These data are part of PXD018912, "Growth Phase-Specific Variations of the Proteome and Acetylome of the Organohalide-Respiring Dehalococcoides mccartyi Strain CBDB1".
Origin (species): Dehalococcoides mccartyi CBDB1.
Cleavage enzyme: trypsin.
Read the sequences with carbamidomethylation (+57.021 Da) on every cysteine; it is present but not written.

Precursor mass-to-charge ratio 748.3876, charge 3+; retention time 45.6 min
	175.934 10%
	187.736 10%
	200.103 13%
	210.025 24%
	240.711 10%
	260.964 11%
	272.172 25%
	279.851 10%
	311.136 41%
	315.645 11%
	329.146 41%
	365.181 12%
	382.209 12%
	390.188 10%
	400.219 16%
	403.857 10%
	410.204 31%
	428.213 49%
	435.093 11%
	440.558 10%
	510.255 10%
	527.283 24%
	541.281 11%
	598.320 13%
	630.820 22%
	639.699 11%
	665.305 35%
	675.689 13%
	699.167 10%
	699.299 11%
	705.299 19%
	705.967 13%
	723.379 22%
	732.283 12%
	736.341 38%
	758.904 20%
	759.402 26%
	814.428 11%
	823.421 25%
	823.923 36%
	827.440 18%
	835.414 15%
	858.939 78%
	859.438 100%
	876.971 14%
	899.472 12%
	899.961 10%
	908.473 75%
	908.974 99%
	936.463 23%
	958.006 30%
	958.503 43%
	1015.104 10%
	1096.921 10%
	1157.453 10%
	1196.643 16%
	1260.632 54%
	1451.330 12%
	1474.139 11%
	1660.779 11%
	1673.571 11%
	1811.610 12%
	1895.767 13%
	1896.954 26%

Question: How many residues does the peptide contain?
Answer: 23 residues in total.

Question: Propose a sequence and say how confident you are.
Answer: EAQVVAEAGKPGAVTVATNM(+15.99)AGR
Match confidence: 0.99
Runners-up: none in contention

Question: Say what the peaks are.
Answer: [(665.305, "y6"), (736.341, "y7"), (835.414, "y8"), (936.463, "y9"), (1260.632, "y13"), (630.820, "y13²⁺"), (723.379, "y15²⁺"), (758.904, "y16²⁺"), (823.421, "y17²⁺"), (858.939, "y18²⁺"), (908.473, "y19²⁺"), (958.006, "y20²⁺"), (329.146, "b3"), (428.213, "b4"), (527.283, "b5"), (598.320, "b6"), (1196.643, "y13-CH4SO"), (899.472, "y19-H2O²⁺"), (899.961, "y19-NH3²⁺"), (311.136, "b3-H2O"), (410.204, "b4-H2O"), (510.255, "b5-NH3"), (400.219, "a4"), (200.103, "int AQ"), (759.402, "y16²⁺ M+1"), (823.923, "y17²⁺ M+1"), (859.438, "y18²⁺ M+1"), (908.974, "y19²⁺ M+1"), (958.503, "y20²⁺ M+1")]